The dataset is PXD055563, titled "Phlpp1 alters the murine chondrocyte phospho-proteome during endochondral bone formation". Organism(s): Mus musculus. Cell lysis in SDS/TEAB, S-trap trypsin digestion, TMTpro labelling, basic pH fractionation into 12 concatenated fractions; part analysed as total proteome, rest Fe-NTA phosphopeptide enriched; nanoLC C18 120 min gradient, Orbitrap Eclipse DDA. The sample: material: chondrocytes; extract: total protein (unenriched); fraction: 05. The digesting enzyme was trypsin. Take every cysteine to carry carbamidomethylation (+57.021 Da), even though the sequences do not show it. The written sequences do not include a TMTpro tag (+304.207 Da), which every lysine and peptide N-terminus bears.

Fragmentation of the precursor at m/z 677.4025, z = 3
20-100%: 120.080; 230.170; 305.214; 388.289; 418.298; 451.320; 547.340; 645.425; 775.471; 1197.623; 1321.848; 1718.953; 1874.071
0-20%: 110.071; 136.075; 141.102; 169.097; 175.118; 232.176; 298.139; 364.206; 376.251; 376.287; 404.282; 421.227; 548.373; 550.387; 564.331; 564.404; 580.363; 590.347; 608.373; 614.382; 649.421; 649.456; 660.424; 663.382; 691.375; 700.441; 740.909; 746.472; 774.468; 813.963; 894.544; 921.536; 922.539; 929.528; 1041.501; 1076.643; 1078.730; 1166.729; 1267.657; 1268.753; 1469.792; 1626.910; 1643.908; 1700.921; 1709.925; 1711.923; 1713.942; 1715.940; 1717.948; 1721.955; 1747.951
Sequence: VMQVLNADAIVVK with a sodium ion in place of a proton (+21.982 Da) (unlocalised), 90%
Source protein: Staphylococcal nuclease domain-containing protein 1 (Snd1, Q78PY7)
Peak labels:
ion	m/z
y1	451.320
whole tag	305.214
b8	1197.623
b1	404.282
y2	550.387
y12++	813.963
y9	1268.753
b3	663.382
y12	1626.910
a1	376.287
y3	649.456